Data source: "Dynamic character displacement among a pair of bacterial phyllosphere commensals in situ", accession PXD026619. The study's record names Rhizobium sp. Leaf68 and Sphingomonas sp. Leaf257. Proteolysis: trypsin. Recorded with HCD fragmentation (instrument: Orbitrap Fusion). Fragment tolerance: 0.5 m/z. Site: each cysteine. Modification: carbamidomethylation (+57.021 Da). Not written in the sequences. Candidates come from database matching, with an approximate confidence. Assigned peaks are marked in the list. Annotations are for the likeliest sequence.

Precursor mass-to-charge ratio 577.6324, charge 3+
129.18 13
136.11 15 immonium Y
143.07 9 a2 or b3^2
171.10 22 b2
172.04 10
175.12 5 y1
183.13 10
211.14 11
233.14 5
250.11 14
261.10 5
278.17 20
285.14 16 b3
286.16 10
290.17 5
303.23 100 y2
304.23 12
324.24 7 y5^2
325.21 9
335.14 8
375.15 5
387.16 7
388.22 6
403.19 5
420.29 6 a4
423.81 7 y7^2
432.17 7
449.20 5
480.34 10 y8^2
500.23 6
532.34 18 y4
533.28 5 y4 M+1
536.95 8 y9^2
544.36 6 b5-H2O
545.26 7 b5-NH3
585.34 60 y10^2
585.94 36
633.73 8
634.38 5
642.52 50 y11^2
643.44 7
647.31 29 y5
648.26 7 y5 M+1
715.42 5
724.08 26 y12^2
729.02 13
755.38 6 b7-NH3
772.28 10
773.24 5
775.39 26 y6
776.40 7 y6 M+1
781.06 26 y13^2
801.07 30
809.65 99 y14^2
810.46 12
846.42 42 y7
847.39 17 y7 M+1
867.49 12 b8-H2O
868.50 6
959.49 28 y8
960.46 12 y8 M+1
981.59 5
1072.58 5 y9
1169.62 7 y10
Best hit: IGNYNPLLAKDNDQR
Confidence in the match: 99%
PTMs: none
Chemical formula: C74H119N23O25
Precursor error: +0.4 ppm
Intensity explained: 69%
Bonds covered: 13 of 14
Order taken from the database: N12-D13